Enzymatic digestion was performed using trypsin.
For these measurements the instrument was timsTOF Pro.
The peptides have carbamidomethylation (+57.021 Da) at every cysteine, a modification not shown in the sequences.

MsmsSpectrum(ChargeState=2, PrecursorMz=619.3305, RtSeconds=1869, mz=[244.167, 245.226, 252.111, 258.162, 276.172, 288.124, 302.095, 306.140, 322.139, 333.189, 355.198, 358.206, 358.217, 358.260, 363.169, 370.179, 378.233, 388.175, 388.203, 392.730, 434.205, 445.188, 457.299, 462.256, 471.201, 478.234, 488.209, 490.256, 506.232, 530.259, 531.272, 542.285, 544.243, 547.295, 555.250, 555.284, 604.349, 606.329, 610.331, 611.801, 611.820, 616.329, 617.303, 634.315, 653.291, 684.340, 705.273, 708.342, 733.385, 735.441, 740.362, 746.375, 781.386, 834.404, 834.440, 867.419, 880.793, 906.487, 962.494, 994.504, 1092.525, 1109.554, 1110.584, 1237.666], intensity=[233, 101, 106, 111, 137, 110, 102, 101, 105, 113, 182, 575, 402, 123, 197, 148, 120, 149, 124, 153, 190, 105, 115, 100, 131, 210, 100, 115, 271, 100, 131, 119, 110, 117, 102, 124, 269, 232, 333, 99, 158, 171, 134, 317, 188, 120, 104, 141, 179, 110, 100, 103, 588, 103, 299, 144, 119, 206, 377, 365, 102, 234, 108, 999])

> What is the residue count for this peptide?
A total of 11 residues.

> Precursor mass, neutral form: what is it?
Using (m/z − 1.00728) × 2, the mass is 1236.646 Da.

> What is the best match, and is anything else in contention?
KFGATEFVNPK
How sure: 99%

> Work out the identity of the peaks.
244.17 → y2
258.16 → b2-H2O
276.17 → b2
333.19 → b3
358.21 → y3
555.28 → y10^2
604.35 → y5
610.33 → p-H2O^2
617.30 → b6-NH3
634.32 → b6
733.39 → y6
781.39 → b7
834.44 → y7
962.49 → y9
994.50 → b9
1092.53 → y10-NH3
1109.55 → y10

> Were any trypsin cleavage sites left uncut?
The enzyme failed to cut after K1, giving a count of 1.

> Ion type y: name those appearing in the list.
y2, y3, y5, y6, y7, y9 and y10.

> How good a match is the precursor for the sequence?
The calculated m/z comes out at 619.3324, for an error of -3.1 ppm.

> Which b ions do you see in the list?
b2, b3, b6, b7 and b9.